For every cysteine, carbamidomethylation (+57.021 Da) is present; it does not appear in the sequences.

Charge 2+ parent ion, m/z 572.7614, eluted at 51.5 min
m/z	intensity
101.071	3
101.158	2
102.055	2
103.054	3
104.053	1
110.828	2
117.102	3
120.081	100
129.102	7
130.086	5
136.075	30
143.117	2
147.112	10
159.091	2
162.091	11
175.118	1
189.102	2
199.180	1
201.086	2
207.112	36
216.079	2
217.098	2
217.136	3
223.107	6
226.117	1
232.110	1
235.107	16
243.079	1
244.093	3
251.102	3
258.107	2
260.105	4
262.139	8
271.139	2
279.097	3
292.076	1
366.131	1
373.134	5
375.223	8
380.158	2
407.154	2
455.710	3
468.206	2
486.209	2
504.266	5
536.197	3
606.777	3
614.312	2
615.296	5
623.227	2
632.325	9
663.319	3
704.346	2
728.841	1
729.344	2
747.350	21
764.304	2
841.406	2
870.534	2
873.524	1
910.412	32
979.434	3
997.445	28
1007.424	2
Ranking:
1) FSYDQELDK, 0.99
Chemical formula: C51H73N11O19; Precursor error: -0.2 ppm; Backbone bonds with an ion: 8 of 8; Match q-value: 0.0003; Precursor neutral mass: 1143.508 Da; Order not fixed by the main ion series: none
Peaks accounted for:
101.071	3	Imm-Q
101.158	2	unassigned
102.055	2	Imm-E
103.054	3	unassigned
104.053	1	unassigned
110.828	2	unassigned
117.102	3	unassigned
120.081	100	Imm-F
129.102	7	y1-H2O
130.086	5	y1-NH3
136.075	30	Imm-Y
143.117	2	unassigned
147.112	10	y1
159.091	2	unassigned
162.091	11	unassigned
175.118	1	unassigned
189.102	2	unassigned
199.180	1	unassigned
201.086	2	unassigned
207.112	36	a2
216.079	2	unassigned
217.098	2	b2-H2O
217.136	3	unassigned
223.107	6	SY-CO internal
226.117	1	unassigned
232.110	1	unassigned
235.107	16	b2
243.079	1	unassigned
244.093	3	DQ internal
251.102	3	SY internal
258.107	2	QE internal
260.105	4	unassigned
262.139	8	y2
271.139	2	unassigned
279.097	3	YD internal
292.076	1	unassigned
366.131	1	SYD internal
373.134	5	DQE internal
375.223	8	y3
380.158	2	b3-H2O
407.154	2	YDQ internal
455.710	3	y7(2+)
468.206	2	unassigned
486.209	2	unassigned
504.266	5	y4
536.197	3	YDQE internal
606.777	3	unassigned
614.312	2	y5-H2O
615.296	5	y5-NH3
623.227	2	unassigned
632.325	9	y5
663.319	3	unassigned
704.346	2	unassigned
728.841	1	unassigned
729.344	2	y6-H2O
747.350	21	y6
764.304	2	unassigned
841.406	2	unassigned
870.534	2	unassigned
873.524	1	unassigned
910.412	32	y7
979.434	3	y8-H2O
997.445	28	y8
1007.424	2	unassigned

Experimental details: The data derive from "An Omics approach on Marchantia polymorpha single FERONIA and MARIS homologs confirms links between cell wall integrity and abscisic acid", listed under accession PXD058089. This sample is of Marchantia polymorpha origin. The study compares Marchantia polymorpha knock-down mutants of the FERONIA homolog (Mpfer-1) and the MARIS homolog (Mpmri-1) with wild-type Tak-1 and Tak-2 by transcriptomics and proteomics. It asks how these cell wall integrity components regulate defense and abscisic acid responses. Sample details: run type: fraction series; material: thallus with rhizoids; pooled conditions: Tak-1, Tak-2, Mpfer-1, Mpmri-1; extract: strong cation exchange fractionation; fraction: SCX fraction 5. Proteins were digested with trypsin. The instrument in this experiment was Q Exactive Plus; ions were fragmented by HCD.